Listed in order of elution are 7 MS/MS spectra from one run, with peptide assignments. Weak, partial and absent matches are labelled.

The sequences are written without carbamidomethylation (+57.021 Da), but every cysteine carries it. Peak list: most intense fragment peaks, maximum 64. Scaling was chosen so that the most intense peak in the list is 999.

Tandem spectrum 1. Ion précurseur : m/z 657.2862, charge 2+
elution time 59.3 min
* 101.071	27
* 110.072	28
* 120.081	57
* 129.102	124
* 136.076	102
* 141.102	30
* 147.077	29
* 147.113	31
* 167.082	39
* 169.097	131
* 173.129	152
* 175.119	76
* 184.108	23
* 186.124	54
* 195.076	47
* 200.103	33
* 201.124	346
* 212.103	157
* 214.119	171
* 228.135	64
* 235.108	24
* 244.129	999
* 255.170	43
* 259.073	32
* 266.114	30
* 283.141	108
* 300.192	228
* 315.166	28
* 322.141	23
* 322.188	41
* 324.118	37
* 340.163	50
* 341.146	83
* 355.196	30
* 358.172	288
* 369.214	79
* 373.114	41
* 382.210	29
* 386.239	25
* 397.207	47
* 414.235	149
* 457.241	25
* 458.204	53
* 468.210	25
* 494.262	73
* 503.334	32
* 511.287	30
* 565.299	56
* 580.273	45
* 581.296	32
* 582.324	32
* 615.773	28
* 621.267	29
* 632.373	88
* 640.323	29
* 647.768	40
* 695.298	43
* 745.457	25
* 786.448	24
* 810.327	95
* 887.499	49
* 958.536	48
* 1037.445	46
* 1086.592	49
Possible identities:
  QM[Oxidation]NIDDEEFR selected as M+1 [leaning]
Peak identities:
y1 175.119
y2 322.188
y4 580.273
y5 695.298
y6 810.327
y8 1037.445
b2-64 212.103
b2-17 259.073
b3-17 373.114
a1 101.071
prec-18(2+) 647.768
imm(F) 120.081

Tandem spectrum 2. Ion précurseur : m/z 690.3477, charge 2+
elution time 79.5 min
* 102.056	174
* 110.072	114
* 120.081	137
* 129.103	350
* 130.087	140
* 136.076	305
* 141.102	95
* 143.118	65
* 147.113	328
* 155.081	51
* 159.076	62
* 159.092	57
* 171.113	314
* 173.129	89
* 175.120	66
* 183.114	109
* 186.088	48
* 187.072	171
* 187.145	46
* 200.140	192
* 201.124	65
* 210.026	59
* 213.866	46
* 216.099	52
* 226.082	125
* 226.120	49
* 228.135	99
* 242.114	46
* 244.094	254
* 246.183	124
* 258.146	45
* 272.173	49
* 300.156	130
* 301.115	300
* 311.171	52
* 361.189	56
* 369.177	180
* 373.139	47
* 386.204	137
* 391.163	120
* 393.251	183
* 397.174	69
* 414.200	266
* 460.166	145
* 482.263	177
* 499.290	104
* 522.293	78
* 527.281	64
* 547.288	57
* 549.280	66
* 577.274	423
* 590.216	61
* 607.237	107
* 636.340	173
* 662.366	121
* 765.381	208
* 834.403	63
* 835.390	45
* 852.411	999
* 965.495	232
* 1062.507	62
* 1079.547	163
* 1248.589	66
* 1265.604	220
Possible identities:
  IGENISENEFVK selected as M+1 [confident]
Modified residues: none | Explained intensity: 74%
Peak identities:
y1 147.113
y2 246.183
y3 393.251
y4 522.293
y5 636.340
y6 765.381
y7 852.411
y8 965.495
y9 1079.547
y11 1265.604
b2 171.113
b3 300.156
b4 414.200
b5 527.281
y1-18 129.103
y1-17 130.087
y7-18 834.403
y7-17 835.390
y9-17 1062.507
y11-17 1248.589
b4-17 397.174
a2 143.118
a4 386.204
a5 499.290
int(GE-28) 159.076
int(IS-28) 173.129
int(IS-18) 183.114
int(GE) 187.072
int(NI-28) 200.140
int(IS) 201.124
int(EN-28) 216.099
int(EN-18) 226.082
int(NI) 228.135
int(EN) 244.094
int(GEN) 301.115
int(ENE) 373.139
int(NEF) 391.163
int(SENE) 460.166
imm(E) 102.056
imm(F) 120.081

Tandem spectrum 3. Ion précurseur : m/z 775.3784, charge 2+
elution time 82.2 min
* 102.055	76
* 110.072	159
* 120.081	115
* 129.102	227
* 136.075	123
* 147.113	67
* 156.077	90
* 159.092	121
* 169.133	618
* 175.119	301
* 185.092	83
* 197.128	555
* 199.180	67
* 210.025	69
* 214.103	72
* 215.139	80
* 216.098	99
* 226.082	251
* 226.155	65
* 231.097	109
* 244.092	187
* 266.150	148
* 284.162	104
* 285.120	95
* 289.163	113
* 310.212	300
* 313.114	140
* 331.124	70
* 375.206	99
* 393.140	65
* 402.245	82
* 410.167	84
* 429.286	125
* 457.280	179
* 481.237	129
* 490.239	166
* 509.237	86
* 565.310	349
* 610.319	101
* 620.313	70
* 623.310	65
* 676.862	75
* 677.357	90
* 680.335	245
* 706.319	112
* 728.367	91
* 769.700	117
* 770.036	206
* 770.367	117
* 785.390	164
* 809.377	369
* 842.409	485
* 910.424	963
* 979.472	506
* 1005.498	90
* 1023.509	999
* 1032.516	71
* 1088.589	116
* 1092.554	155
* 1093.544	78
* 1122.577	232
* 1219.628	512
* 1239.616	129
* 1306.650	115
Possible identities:
  ENSPVLTEDYINR [confident]
Modified residues: none | Explained intensity: 62% | Protein: Deoxynucleoside kinase domain-containing protein (DPMN_063211, A0A9D4CB94)
Peak identities:
y1 175.119
y2 289.163
y3 402.245
y4 565.310
y5 680.335
y6 809.377
y7 910.424
y8 1023.509
y9 1122.577
y10 1219.628
y10(2+) 610.319
y11 1306.650
b2 244.092
b3 331.124
y8-18 1005.498
b2-18 226.082
b3-18 313.114
b4-18 410.167
b5-18 509.237
a1 102.055
a2 216.098
int(PV-28) 169.133
int(SP) 185.092
int(PV) 197.128
int(LT) 215.139
int(TE) 231.097
int(SPV-18) 266.150
int(SPV) 284.162
int(PVL) 310.212
imm(Y) 136.075

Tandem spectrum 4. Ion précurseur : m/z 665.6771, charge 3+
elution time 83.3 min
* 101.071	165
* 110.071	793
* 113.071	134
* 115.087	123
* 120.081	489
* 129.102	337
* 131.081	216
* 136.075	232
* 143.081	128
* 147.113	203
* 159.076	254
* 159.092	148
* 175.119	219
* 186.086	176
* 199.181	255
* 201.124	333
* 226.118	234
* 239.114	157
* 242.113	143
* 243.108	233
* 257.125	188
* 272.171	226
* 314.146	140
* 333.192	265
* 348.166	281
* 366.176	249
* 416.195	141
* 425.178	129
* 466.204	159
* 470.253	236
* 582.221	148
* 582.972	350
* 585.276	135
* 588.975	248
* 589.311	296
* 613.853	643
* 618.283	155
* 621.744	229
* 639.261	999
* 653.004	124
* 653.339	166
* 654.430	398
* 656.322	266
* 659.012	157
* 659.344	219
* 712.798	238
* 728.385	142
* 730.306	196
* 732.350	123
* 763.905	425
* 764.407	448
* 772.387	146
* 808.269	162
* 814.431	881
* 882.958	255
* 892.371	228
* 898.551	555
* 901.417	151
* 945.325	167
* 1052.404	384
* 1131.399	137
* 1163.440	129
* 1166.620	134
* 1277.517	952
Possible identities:
  EVHTANDGRDPFPVLIGR selected as M+2 [fairly confident]
Modified residues: none | Explained intensity: 40% | Protein: EF-hand domain-containing protein 1 (DPMN_021680, A0A9D4NPK1)
Peak identities:
y1 175.119
y6 654.430
y8 898.551
y11(2+) 613.853
y13(2+) 728.385
y14(2+) 763.905
y15(2+) 814.431
y16(2+) 882.958
y16(3+) 588.975
b3 366.176
b3-18 348.166
a2 201.124
prec-18(3+) 659.012
prec-17(3+) 659.344
imm(H) 110.071
imm(F) 120.081
y16(3+) isotope 589.311
y14(2+) isotope 764.407

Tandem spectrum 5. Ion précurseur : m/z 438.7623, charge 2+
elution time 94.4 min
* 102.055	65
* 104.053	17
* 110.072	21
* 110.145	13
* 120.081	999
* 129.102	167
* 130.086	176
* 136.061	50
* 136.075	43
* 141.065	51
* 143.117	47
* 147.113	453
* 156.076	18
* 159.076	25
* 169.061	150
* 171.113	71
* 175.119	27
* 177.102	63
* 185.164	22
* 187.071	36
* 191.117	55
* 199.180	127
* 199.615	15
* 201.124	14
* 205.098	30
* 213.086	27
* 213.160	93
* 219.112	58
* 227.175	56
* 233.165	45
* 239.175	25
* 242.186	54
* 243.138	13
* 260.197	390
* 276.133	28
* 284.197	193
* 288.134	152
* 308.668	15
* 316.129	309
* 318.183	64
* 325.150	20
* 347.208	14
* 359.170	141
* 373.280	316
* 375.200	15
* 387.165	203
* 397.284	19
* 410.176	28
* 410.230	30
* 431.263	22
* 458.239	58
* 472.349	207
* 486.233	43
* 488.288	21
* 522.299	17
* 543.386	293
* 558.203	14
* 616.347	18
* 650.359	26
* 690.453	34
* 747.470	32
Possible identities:
  EGFAVLLK [confident]
Modified residues: none | Explained intensity: 84% | Protein: UspA domain-containing protein (DPMN_016795, A0A9D4S5V4)
Peak identities:
y1 147.113
y2 260.197
y3 373.280
y4 472.349
y5 543.386
y6 690.453
y7 747.470
b2 187.071
y1-18 129.102
y1-17 130.086
y2-18 242.186
b2-18 169.061
b3-18 316.129
b4-18 387.165
b5-18 486.233
a1 102.055
a2 159.076
int(AV-28) 143.117
int(AV) 171.113
int(GF-28) 177.102
int(VL-28) 185.164
int(FA-28) 191.117
int(LL-28) 199.180
int(GF) 205.098
int(VL) 213.160
int(FA) 219.112
int(LL) 227.175
int(GFA) 276.133
int(AVL) 284.197
int(FAV) 318.183
int(GFAV) 375.200
int(FAVL) 431.263
imm(F) 120.081

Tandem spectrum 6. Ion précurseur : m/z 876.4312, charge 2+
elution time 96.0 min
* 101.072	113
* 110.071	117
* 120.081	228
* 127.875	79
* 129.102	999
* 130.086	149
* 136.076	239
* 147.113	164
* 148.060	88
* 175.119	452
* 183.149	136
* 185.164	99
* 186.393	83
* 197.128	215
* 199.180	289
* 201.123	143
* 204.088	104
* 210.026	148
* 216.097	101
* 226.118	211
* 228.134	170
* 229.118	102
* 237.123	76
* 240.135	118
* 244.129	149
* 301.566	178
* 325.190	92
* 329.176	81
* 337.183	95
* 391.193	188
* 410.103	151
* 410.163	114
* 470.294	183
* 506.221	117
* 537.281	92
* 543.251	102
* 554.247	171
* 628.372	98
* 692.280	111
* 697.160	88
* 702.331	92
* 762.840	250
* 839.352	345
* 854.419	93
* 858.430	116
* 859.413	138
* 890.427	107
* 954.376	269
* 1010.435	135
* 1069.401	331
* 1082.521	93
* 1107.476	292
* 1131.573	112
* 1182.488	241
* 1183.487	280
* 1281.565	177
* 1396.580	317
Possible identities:
  IIKDVLDDFGEDTDR selected as M+1 [confident]
Modified residues: none | Explained intensity: 38% | Protein: Dynamin-like GTPase OPA1, mitochondrial (DPMN_131210, A0A9D4H466)
Peak identities:
y1 175.119
y3 391.193
y4 506.221
y6 692.280
y7 839.352
y8 954.376
y9 1069.401
y10 1182.488
y11 1281.565
y12 1396.580
y13(2+) 762.840
b4 470.294
a2 199.180
imm(F) 120.081
y10 isotope 1183.487

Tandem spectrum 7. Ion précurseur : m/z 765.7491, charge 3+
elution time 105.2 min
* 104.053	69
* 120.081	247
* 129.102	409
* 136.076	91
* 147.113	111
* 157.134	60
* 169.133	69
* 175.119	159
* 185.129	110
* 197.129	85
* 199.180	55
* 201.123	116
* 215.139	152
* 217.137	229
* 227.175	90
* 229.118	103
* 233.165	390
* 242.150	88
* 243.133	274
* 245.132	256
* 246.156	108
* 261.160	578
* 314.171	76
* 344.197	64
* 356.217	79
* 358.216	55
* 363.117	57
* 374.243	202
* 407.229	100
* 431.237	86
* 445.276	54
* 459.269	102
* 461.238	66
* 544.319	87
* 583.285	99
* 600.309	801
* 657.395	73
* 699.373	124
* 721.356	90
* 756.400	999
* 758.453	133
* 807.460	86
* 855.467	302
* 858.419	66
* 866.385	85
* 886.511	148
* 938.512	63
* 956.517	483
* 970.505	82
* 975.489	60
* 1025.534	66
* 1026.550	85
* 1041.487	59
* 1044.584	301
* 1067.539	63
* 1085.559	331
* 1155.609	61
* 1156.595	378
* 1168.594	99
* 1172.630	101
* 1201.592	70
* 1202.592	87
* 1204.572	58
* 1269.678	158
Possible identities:
  LELLVDKTEDLSMNAVTFKK selected as M+1 [fairly confident]
Modified residues: none | Explained intensity: 21% | Protein: Vesicle-associated membrane protein 7 (DPMN_108454, A0A9D4QL02)
Peak identities:
y1 147.113
y7 807.460
y8 938.512
y9 1025.534
y18(2+) 1026.550
b2 243.133
b3 356.217
b10 1156.595
b11 1269.678
y1-18 129.102
y8-17(2+) 461.238
a2 215.139
imm(M) 104.053
imm(F) 120.081

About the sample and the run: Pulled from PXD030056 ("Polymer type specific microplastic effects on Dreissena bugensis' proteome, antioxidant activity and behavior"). The sample under study is from Dreissena rostriformis bugensis. Quagga mussels (Dreissena bugensis) were exposed for nine days to microplastic particles of polyamide, polyethylene terephthalate, polystyrene or polylactic acid, or to ground mussel shell as a natural particle control. Behaviour, antioxidant enzyme activity and the digestive gland proteome were compared between exposure groups. Recorded for this sample: material: digestive gland. Protease: trypsin. Instrument | Q Exactive HF-X.